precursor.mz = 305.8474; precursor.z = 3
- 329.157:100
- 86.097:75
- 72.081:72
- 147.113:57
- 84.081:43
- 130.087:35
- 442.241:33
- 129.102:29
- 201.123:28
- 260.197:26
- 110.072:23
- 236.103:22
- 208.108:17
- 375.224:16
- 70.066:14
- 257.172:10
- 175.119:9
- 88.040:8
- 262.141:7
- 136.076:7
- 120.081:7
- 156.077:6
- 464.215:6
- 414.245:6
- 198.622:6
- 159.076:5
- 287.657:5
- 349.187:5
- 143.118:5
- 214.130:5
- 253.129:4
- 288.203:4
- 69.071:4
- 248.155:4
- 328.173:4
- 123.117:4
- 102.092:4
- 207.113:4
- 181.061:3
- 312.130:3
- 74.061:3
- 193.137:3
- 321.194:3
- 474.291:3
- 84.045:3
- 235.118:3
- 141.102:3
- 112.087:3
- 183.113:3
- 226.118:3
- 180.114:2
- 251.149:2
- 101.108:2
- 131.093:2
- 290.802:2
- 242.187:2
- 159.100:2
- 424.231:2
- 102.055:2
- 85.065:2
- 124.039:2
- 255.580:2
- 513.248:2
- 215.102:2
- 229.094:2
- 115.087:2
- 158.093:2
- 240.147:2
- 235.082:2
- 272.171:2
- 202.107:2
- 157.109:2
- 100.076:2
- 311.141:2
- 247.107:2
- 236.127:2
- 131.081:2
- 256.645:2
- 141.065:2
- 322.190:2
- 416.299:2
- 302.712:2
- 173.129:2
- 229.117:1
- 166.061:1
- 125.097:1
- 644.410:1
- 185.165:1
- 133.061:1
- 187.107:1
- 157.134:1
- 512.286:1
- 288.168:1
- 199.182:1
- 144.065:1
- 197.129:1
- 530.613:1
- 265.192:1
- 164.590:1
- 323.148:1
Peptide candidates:
  RGDLVDIK [99%]
Calculated mass: 914.5185 Da; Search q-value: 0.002; From protein: Large ribosomal subunit protein eL21 (rpl-21, P34334); Species: Caenorhabditis elegans
Peak annotations: {"y1": 147.113, "y1 2+": 74.061, "y2": 260.197, "y3": 375.224, "y4": 474.291, "b2": 214.130, "b3": 329.157, "b4": 442.241, "y1-H2O": 129.102, "y1-NH3": 130.087, "y2-H2O": 242.187, "b3-NH3": 312.130, "b3-H2O 2+": 156.077, "b4-H2O": 424.231, "a4": 414.245, "internal-VD-CO": 187.107, "internal-DL-CO": 201.123, "internal-VD": 215.102, "internal-DL": 229.117, "V immonium": 72.081, "K-NH3 immonium": 84.081, "L/I immonium": 86.097, "D immonium": 88.040, "K immonium": 101.108, "R-NH3 immonium": 112.087}

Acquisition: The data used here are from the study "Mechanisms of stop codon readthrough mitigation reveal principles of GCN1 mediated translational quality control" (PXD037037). The study covers Caenorhabditis elegans and Homo sapiens. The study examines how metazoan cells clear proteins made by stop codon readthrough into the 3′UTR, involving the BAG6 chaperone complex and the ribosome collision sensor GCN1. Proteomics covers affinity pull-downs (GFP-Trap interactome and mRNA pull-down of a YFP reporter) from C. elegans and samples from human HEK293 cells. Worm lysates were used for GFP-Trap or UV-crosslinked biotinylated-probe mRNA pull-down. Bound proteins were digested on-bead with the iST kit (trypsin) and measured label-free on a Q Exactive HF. Proteolytic enzyme: trypsin. Instrument: Q Exactive HF, HCD.